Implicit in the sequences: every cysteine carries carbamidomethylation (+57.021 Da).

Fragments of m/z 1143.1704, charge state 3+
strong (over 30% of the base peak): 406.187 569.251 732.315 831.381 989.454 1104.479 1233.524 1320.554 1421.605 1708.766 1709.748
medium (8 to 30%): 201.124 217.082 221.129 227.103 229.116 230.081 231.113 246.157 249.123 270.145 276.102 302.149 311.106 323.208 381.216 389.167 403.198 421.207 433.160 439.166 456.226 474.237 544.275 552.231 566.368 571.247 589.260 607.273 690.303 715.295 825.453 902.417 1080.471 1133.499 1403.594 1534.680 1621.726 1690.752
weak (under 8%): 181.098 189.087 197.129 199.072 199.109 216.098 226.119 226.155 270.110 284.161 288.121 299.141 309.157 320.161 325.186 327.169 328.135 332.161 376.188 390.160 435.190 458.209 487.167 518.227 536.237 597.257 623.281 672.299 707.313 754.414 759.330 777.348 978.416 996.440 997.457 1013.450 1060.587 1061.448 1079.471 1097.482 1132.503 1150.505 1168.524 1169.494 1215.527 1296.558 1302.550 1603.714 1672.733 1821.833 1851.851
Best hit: ATFTADTSSNTAYM(ox)QLSSLTSEDSAVYYCAR (99%)
Mods: oxidation on M14
Explained intensity: 73%
Bond coverage: 20 of 30
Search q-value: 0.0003
Peak labels: int TS at 189.087, int DT-H2O at 199.072, int LS at 201.124, int NT at 216.098, int DT at 217.082, int TF-CO at 221.129, int TF-H2O at 231.113, y2 at 246.157, int TF at 249.123, int TAD-H2O at 270.110, int M(ox)Q at 276.102, int TAD at 288.121, b3-H2O at 302.149, int YM(ox) at 311.106, b3 at 320.161, int TADT at 389.167, int TSSN at 390.160, b4-H2O at 403.198, y3 at 406.187, b4 at 421.207, int TSED at 433.160, int FTAD at 435.190, int YM(ox)Q at 439.166, b5-H2O at 474.237, int YYC at 487.167, y4 at 569.251, b6-H2O at 589.260, b6 at 607.273, y5-NH3 at 715.295, y5 at 732.315, y13-NH3 2+ at 759.330, b8-H2O at 777.348, y6 at 831.381, y7 at 902.417, b10-H2O at 978.416, y8 at 989.454, b11-H2O at 1079.471, b11 at 1097.482, y9 at 1104.479, b12-H2O at 1150.505, b12 at 1168.524, y10 at 1233.524, y11-H2O at 1302.550, y11 at 1320.554, y12-H2O at 1403.594, y12 at 1421.605, y13 at 1534.680, y14-H2O at 1603.714, y14 at 1621.726, y15-H2O at 1690.752, y15 at 1708.766, y16 at 1821.833

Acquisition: Protein digestion was performed with trypsin. Fragmentation by HCD; spectra measured on Q Exactive.